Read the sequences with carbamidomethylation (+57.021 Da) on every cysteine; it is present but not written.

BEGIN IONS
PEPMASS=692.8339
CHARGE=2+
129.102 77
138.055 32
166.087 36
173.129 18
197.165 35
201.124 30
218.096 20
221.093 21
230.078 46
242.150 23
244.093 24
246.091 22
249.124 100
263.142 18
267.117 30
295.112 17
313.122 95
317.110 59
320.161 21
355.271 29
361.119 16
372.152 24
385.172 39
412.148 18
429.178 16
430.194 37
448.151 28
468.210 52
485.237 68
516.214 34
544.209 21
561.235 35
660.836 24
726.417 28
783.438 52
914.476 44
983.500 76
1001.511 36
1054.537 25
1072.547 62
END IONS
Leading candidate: KIIQNEGMSAM[Oxidation]F, probability 0.99
Modified residues: oxidation on M11
Chemical formula: C59H97N15O19S2
Calculated mass: 1383.6527 Da
Precursor error: +0.4 ppm
Intensity explained: 49%
Backbone bonds with an ion: 7 of 11
Protein: ADP/ATP translocase (ant-1.1, O45865)
Position in protein: 262-273
Protein's organism: Caenorhabditis elegans
Neutral mass: 1383.653 Da
Peptide ends: one end was not made by the enzyme
Matched peaks: 249.124 is y2-CH4SO+, 313.122 is y2+, 983.500 is b9-H2O+, 485.237 is int(IQNE), 1072.547 is b10+, 783.438 is b7+, 914.476 is b8+, 1001.511 is b9+, 166.087 is y1+, 355.271 is b3+, 726.417 is b6+, 1054.537 is b10-H2O+, 372.152 is int(QNE), 660.836 is p-CH4SO++, 320.161 is y3-CH4SO+, 295.112 is y2-H2O+

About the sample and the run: The origin of the sample is Caenorhabditis elegans. The sample: strain: syp-4::ha(ie29); gfp::cosa-1(meIs8); genotype: HA-tagged SYP-4, GFP-tagged COSA-1; material: meiotic nuclei from germline; time: young adult (48 hours after L1); medium: peptone-enriched nematode growth medium with E. coli OP50; treatment: bait: anti-HA antibody (SYP-4::HA); extract: anti-HA immunoprecipitation, in-gel digestion. The protease used was chymotrypsin.